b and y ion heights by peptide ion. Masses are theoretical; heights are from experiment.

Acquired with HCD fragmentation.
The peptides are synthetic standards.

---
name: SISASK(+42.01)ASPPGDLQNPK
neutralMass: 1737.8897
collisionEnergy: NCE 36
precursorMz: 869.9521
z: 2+
masses: [147.113,201.123,244.166,288.155,358.208,446.225,483.256,486.267,599.351,714.378,771.400,868.452,965.505,1052.537,1123.574,1293.680,1380.712]
heights: [5,16,15,7,12,2,7,8,16,2,8,26,100,35,18,2,5]
assignment: ["y1","b2","y2","b3","y3","b5","y9 2+","y4","y5","y6","y7","y8","y9","y10","y11","y12","y13"]

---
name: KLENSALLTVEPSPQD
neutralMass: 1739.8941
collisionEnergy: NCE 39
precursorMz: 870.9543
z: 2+
masses: [134.045,242.186,262.103,359.156,371.229,446.188,485.272,543.241,572.304,643.341,756.425,869.509,970.557,1198.668]
heights: [2,3,21,100,4,9,2,9,3,6,10,6,3,1]
assignment: ["y1","b2","y2","y3","b3","y4","b4","y5","b5","b6","b7","b8","b9","b11"]

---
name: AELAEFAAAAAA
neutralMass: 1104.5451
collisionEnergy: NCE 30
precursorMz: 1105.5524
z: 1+
masses: [201.087,314.171,385.208,514.251,661.319,732.356,803.393,874.430,945.468]
heights: [34,70,60,49,38,86,100,67,21]
assignment: ["b2","b3","b4","b5","b6","b7","b8","b9","b10"]

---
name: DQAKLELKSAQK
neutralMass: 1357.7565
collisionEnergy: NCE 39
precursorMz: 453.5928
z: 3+
masses: [147.113,217.124,244.093,275.171,281.171,315.130,337.713,346.208,402.235,433.241,443.225,458.777,507.285,522.824,542.803,556.309,558.343,561.336,622.372,674.420,685.352,798.436,803.462,916.546]
heights: [58,1,77,18,8,18,13,22,3,100,8,9,3,14,1,14,12,38,1,21,14,4,21,23]
assignment: ["y1","y4 2+","b2","y2","y5 2+","b3","y6 2+","y3","y7 2+","y4","b4","y8 2+","b9 2+","y9 2+","b10 2+","b5","y10 2+","y5","y11 2+","y6","b6","b7","y7","y8"]

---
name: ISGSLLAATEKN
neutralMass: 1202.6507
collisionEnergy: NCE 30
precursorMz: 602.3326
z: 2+
masses: [133.061,201.123,258.145,261.156,345.177,390.198,458.261,491.246,502.275,562.283,571.345,633.320,642.382,746.404,859.488,946.520,1003.542,1090.574]
heights: [45,70,25,40,50,20,45,40,10,40,5,100,5,80,30,20,90,95]
assignment: ["y1","b2","b3","y2","b4","y3","b5","y4","y10 2+","y5","b6","y6","b7","y7","y8","y9","y10","y11"]

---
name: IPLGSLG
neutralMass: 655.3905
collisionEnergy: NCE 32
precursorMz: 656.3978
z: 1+
masses: [189.123,211.144,276.155,324.228,333.177,381.250,446.261,468.282,543.314,581.366]
heights: [6,57,2,16,5,21,6,44,100,12]
assignment: ["y2","b2","y3","b3","y4","b4","y5","b5","y6","b6"]

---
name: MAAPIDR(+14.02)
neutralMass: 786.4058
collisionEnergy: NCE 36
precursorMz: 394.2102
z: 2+
masses: [189.135,203.085,257.653,274.122,304.162,417.246,514.298,585.336,656.373]
heights: [100,67,45,15,23,46,75,40,36]
assignment: ["y1","b2","y4 2+","b3","y2","y3","y4","y5","y6"]

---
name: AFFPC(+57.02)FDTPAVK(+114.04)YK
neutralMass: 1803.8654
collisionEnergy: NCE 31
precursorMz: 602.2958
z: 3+
masses: [147.113,219.113,310.176,326.195,366.181,410.240,460.764,463.234,552.314,623.265,651.382,671.827,720.353,722.420,793.887,819.472,885.360,920.520,986.408,1035.547,1182.615,1342.646]
heights: [7,88,25,2,13,72,5,1,54,4,41,10,100,35,50,94,4,20,4,18,19,9]
assignment: ["y1","b2","y2","y4 2+","b3","y6 2+","y7 2+","b4","y3","b5","y4","y10 2+","y11 2+","y5","y12 2+","y6","b7","y7","b8","y8","y9","y10"]

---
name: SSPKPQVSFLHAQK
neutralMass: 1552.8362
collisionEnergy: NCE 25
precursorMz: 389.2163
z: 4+
masses: [147.113,175.071,242.137,275.171,298.679,346.208,372.214,385.549,415.730,428.247,460.598,465.264,483.267,489.609,529.293,577.819,596.352,641.867,743.420,830.452,929.520,1057.579]
heights: [6,33,5,3,2,14,3,10,7,9,57,4,15,9,3,100,8,6,6,13,13,2]
assignment: ["y1","b2","y4 2+","y2","y5 2+","y3","y6 2+","y10 3+","y7 2+","y11 3+","y12 3+","y8 2+","y4","y13 3+","y9 2+","y10 2+","y5","y11 2+","y6","y7","y8","y9"]

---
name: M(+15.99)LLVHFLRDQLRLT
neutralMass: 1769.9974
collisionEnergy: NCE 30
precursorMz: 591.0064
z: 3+
masses: [120.066,261.127,374.211,451.264,473.279,507.806,513.799,581.341,610.338,630.393,649.870,699.404,745.420,755.946,812.488]
heights: [5,27,30,3,3,6,1,20,2,6,72,89,2,100,21]
assignment: ["y1","b2","b3","y7 2+","b4","y8 2+","b8 2+","y9 2+","b5","y5","y10 2+","y11 2+","y6","y12 2+","y13 2+"]

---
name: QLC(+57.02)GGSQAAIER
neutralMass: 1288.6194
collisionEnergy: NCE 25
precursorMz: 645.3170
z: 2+
masses: [175.119,242.150,304.162,402.181,417.246,444.730,459.202,488.283,524.746,559.320,581.288,603.255,687.378,731.314,774.410,802.351,831.432,873.388,888.453,986.472,1048.484,1115.515,1161.568]
heights: [14,45,39,18,33,2,2,35,82,41,10,3,26,2,26,2,30,3,99,2,100,1,4]
assignment: ["y1","b2","y2","b3","y3","y9 2+","b4","y4","y10 2+","y5","y11 2+","b6","y6","b7","y7","b8","y8","b9","y9","b10","y10","b11","y11"]

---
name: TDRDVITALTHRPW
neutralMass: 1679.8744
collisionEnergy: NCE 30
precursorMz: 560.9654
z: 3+
masses: [205.097,298.159,302.150,348.682,401.209,405.224,436.727,440.743,458.251,488.210,491.267,493.269,543.793,587.278,595.310,690.373,696.358,700.362,801.410,809.442,872.447,880.479,981.526,985.531,1086.579]
heights: [45,27,18,36,18,27,18,14,18,9,18,9,14,41,73,27,100,36,23,32,55,18,14,14,5]
assignment: ["y1","y4 2+","y2","y5 2+","b7 2+","y6 2+","b8 2+","y7 2+","y3","b4","y8 2+","b9 2+","b10 2+","b5","y4","b12 2+","y5","b6","b7","y6","b8","y7","y8","b9","b10"]

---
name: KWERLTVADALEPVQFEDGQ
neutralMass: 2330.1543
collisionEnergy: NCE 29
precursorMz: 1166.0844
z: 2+
masses: [147.076,204.098,315.182,319.125,444.224,448.167,585.817,595.236,600.325,642.359,706.880,713.409,723.294,755.407,804.941,814.457,822.363,868.970,913.525,919.416,942.504,984.562,1007.026,1048.458,1064.539,1093.050,1099.589,1102.037,1161.542,1170.627,1232.579,1283.711,1412.753,1608.874]
heights: [11,5,3,11,2,6,5,27,6,6,14,5,25,6,8,6,3,19,16,100,19,13,17,14,33,17,41,6,3,11,5,24,71,6]
assignment: ["y1","y2","b2","y3","b3","y4","b10 2+","y5","b4","b11 2+","b12 2+","b5","y6","b13 2+","b14 2+","b6","y7","b15 2+","b7","y8","b16 2+","b8","b17 2+","y9","b18 2+","b19 2+","b9","y19 2+","y10","b10","y11","b11","b12","b14"]

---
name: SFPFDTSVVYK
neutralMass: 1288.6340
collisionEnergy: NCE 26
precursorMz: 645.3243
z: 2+
masses: [147.113,235.108,310.176,528.274,601.808,696.393,811.420,958.488,1055.541]
heights: [1,5,2,100,1,2,8,6,16]
assignment: ["y1","b2","y2","y9 2+","y10 2+","y6","y7","y8","y9"]